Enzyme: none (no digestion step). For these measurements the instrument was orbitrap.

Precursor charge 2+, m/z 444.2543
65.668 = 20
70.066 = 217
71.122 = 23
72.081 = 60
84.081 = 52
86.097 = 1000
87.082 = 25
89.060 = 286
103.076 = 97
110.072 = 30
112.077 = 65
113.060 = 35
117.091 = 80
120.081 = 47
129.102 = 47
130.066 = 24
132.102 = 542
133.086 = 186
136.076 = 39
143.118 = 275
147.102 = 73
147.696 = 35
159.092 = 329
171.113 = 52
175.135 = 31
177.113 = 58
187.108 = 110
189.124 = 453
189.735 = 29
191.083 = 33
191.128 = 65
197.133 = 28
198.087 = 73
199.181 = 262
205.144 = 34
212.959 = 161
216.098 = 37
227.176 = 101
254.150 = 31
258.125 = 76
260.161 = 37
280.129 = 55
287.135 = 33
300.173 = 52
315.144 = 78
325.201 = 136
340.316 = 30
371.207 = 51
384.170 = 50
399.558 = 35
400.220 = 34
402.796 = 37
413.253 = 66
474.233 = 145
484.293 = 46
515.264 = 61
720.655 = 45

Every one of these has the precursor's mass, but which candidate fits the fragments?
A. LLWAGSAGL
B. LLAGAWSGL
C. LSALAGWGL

It's A: LLWAGSAGL. b and y ions matched in the spectrum: 6 for A, 3 for B and 2 for C.

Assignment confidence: 0.99
Annotated peaks:
  86.097 L/I immonium
  132.102 y(1)
  159.092 W immonium
  171.113 y(2)-H2O
  189.124 y(2)
  198.087 internal AGS-H2O
  199.181 a(2)
  216.098 internal AGS
  227.176 b(2)
  258.125 internal WA
  260.161 y(3)
  287.135 internal AGSA
  300.173 internal LW
  315.144 internal WAG
  371.207 internal LWA
  413.253 b(3)
  484.293 b(4)